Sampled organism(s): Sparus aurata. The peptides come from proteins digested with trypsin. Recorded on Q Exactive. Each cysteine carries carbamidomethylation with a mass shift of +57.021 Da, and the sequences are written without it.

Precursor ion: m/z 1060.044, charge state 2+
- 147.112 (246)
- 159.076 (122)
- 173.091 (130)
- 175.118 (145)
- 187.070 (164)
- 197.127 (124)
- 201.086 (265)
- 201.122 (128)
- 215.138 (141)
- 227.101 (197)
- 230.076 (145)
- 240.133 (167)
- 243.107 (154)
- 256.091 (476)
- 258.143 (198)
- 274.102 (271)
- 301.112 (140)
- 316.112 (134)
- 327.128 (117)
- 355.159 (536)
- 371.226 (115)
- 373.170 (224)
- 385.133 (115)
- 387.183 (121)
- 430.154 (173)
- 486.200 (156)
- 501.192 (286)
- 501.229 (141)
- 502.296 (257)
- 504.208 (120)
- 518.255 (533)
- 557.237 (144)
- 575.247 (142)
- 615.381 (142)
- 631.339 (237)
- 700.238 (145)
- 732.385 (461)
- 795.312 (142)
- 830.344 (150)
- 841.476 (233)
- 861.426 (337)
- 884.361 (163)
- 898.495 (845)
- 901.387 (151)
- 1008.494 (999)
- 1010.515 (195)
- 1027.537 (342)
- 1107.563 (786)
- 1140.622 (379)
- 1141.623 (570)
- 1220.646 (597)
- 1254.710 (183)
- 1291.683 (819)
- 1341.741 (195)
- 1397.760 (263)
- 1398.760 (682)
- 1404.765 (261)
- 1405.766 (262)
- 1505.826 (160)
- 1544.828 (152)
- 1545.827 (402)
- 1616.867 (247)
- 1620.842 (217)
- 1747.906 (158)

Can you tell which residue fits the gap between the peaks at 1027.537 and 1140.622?
Difference 113.085, in line with leucine or isoleucine (L/I) (residue mass 113.084).

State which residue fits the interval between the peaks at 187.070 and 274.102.
A residue mass of 87.032, that of serine (S), matches the observed gap of 87.032.

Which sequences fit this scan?
DASVMAFGSILEGPELNQLK
Est. probability: 99%

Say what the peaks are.
147.112 (y1); 502.296 (y4); 615.381 (y5); 841.476 (y7); 898.495 (y8); 1027.537 (y9); 1140.622 (y10); 1397.760 (y13); 1544.828 (y14); 187.070 (b2); 274.102 (b3); 373.170 (b4); 504.208 (b5); 575.247 (b6); 371.226 (y3-NH3); 1010.515 (y9-NH3); 256.091 (b3-H2O); 355.159 (b4-H2O); 486.200 (b5-H2O); 557.237 (b6-H2O); 159.076 (a2); 240.133 (internal ASV-H2O); 258.143 (internal ASV)

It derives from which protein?
Karyopherin (importin) beta 1 (KPNB1, A0A671W630), residues 398 to 417.